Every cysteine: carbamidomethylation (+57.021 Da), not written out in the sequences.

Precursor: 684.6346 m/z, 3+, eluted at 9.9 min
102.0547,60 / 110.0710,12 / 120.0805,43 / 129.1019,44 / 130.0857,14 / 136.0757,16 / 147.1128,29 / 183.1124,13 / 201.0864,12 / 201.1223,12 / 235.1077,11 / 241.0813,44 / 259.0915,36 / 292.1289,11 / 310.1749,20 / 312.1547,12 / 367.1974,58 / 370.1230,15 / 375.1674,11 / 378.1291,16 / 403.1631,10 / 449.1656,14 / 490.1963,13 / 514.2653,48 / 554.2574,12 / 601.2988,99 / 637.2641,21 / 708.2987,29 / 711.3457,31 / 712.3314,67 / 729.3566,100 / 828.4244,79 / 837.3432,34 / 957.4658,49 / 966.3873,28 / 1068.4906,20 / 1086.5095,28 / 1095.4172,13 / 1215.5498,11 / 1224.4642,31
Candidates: {"MKDDFAEEEEVQSFGYK": 0.99}
Monoisotopic mass: 2050.8830 Da
Precursor error: -0.5 ppm
Explained intensity: 92%
Bonds covered: 14 of 16
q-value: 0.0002
Assigned peaks: {"immonium E": 102.0547, "immonium F": 120.0805, "y1-18": 129.1019, "y1-17": 130.0857, "immonium Y": 136.0757, "y1": 147.1128, "int(AE)": 201.0864, "int(SF)": 235.1077, "int(EE-18)": 241.0813, "int(EE)": 259.0915, "int(SFG)": 292.1289, "y2": 310.1749, "y3": 367.1974, "b3": 375.1674, "int(DDF)": 378.1291, "int(DDFA)": 449.1656, "b4": 490.1963, "y4": 514.2653, "y5": 601.2988, "b5": 637.2641, "b6": 708.2987, "y6-18": 711.3457, "y6-17": 712.3314, "y6": 729.3566, "y7": 828.4244, "b7": 837.3432, "y8": 957.4658, "b8": 966.3873, "y9-18": 1068.4906, "y9": 1086.5095, "y10": 1215.5498, "b10": 1224.4642}

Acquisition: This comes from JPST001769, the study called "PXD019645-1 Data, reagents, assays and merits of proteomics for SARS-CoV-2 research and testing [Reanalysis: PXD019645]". Proteolytic enzyme: trypsin. For these measurements the instrument was Orbitrap Fusion Lumos.